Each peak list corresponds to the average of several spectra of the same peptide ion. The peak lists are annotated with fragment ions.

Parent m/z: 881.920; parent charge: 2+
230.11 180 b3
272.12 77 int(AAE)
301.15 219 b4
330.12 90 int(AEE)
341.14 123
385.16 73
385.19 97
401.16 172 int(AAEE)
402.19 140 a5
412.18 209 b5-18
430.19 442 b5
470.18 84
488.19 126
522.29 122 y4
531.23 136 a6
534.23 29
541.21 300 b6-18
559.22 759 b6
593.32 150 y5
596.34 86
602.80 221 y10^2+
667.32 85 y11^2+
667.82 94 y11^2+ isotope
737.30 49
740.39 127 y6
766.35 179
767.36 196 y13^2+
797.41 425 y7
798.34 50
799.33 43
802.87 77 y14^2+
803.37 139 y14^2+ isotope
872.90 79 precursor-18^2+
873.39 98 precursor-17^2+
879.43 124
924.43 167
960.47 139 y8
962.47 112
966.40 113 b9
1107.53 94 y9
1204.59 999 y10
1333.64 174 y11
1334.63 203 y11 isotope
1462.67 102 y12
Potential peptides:
#1 SAAAEEPFYGFADFLK	0.99
Chemical formula: C84H115N17O25
Explained intensity: 83%
Backbone bonds with an ion: 11 of 15

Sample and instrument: This sample is of Zea mays origin. Fragmented by CID.